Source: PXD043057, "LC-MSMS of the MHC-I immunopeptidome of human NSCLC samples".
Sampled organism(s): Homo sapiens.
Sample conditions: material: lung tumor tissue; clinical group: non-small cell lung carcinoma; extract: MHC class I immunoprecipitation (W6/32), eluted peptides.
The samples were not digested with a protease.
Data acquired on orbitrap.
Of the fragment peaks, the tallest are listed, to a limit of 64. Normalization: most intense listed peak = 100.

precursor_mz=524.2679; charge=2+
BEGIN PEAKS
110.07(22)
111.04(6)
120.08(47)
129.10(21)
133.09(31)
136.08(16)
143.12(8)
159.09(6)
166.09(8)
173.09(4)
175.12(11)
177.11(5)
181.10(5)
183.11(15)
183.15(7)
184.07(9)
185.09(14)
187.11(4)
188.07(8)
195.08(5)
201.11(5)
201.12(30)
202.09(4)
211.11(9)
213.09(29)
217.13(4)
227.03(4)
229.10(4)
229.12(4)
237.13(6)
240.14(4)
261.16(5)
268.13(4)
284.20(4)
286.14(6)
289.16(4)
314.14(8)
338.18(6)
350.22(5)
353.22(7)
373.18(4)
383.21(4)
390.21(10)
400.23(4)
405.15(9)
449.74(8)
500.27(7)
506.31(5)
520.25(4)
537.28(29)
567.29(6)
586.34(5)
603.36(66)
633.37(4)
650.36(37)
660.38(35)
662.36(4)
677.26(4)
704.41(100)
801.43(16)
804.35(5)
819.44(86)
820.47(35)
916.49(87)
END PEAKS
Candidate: MPDTPRLFA
Match probability: 0.99
Elemental formula: C47H74N12O13S
Matched intensity: 50%
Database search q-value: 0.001
From protein: SLAM family member 7 (SLAMF7, Q9NQ25)
Species: Homo sapiens
Neutral mass: 1046.521 Da
Residues the ladder does not order: R6-A9
Annotation:
BEGIN PEAKS
110.07(22) [none]
111.04(6) [none]
120.08(47) [immonium F]
129.10(21) [none]
133.09(31) [none]
136.08(16) [none]
143.12(8) [none]
159.09(6) [none]
166.09(8) [none]
173.09(4) [none]
175.12(11) [none]
177.11(5) [none]
181.10(5) [none]
183.11(15) [none]
183.15(7) [none]
184.07(9) [none]
185.09(14) [PD-CO internal]
187.11(4) [none]
188.07(8) [none]
195.08(5) [none]
201.11(5) [a(2)]
201.12(30) [none]
202.09(4) [none]
211.11(9) [none]
213.09(29) [PD internal]
217.13(4) [none]
227.03(4) [none]
229.10(4) [b(2)]
229.12(4) [none]
237.13(6) [none]
240.14(4) [none]
261.16(5) [LF internal]
268.13(4) [none]
284.20(4) [none]
286.14(6) [none]
289.16(4) [none]
314.14(8) [PDT internal]
338.18(6) [none]
350.22(5) [none]
353.22(7) [none]
373.18(4) [none]
383.21(4) [none]
390.21(10) [none]
400.23(4) [none]
405.15(9) [none]
449.74(8) [y(8)-H2O^2]
500.27(7) [none]
506.31(5) [y(4)]
520.25(4) [none]
537.28(29) [none]
567.29(6) [PDTPR internal]
586.34(5) [y(5)-NH3]
603.36(66) [y(5)]
633.37(4) [none]
650.36(37) [none]
660.38(35) [none]
662.36(4) [none]
677.26(4) [none]
704.41(100) [y(6)]
801.43(16) [y(7)-H2O]
804.35(5) [none]
819.44(86) [y(7)]
820.47(35) [none]
916.49(87) [y(8)]
END PEAKS
Apparently also in the isolation window: EVGLLFTNR/2 at m/z 524.79, with y(1) 175.12, b(2) 229.12, b(3) 286.14, y(2) 289.16, y(3) 390.21, y(4) 537.28, y(5) 650.36